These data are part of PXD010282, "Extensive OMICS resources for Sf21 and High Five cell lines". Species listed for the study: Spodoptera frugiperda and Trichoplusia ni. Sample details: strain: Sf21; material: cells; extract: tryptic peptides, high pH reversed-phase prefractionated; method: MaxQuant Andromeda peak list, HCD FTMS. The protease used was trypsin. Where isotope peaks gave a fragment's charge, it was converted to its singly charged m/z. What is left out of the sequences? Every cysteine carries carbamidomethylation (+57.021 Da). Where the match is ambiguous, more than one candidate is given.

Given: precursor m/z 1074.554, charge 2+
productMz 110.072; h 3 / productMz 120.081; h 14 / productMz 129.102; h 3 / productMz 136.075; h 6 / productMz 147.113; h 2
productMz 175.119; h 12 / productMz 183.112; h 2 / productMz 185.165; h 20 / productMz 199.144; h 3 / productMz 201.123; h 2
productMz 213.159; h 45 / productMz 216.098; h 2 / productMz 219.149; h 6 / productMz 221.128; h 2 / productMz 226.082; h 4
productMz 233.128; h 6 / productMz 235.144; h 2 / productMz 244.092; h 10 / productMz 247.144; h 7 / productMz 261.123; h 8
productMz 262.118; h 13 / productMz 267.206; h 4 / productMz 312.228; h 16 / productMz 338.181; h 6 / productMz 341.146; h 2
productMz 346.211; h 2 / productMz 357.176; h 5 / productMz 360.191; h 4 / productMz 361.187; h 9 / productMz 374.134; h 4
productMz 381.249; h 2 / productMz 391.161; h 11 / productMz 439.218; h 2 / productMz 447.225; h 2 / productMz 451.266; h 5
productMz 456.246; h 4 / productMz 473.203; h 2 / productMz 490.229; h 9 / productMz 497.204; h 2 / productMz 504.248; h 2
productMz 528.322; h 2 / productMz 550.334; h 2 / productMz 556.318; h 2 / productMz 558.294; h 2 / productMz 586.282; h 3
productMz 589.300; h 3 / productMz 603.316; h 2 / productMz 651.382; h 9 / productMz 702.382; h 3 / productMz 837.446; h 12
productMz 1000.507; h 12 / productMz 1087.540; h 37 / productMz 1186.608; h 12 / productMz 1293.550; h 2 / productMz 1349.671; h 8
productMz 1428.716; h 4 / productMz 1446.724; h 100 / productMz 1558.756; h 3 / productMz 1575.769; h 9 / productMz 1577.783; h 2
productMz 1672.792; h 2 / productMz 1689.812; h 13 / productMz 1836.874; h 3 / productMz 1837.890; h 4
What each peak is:
175.119  y1
338.181  y2
451.266  y3
550.334  y4
651.382  y5
837.446  y7
1000.507  y8
1087.540  y9
1186.608  y10
1349.671  y11
1446.724  y12
1575.769  y13
1689.812  y14
1836.874  y15
213.159  b2
312.228  b3
702.382  b6
1428.716  y12-H2O
1672.792  y14-NH3
185.165  a2
183.112  internal TV-H2O
199.144  internal VV
201.123  internal TV
216.098  internal NE-CO
219.149  internal VF-CO
226.082  internal NE-H2O
233.128  internal PY-CO
244.092  internal NE
247.144  internal VF
261.123  internal PY
262.118  internal FN
341.146  internal NEP
346.211  internal VVF
360.191  internal PYV
361.187  internal VFN
391.161  internal FNE
447.225  internal PYVS
490.229  internal VFNE
120.081  imm(F)
136.075  imm(Y)
1837.890  y15 iso1
Proposed peptides:
* IVVFNEPYVSYGETVIYR	high, 99%
PTMs: none
Chemical formula: C102H150N22O29
Backbone bonds with an ion: 15 of 17
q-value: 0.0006
Residues the ladder does not order: I1-V2, G12-E13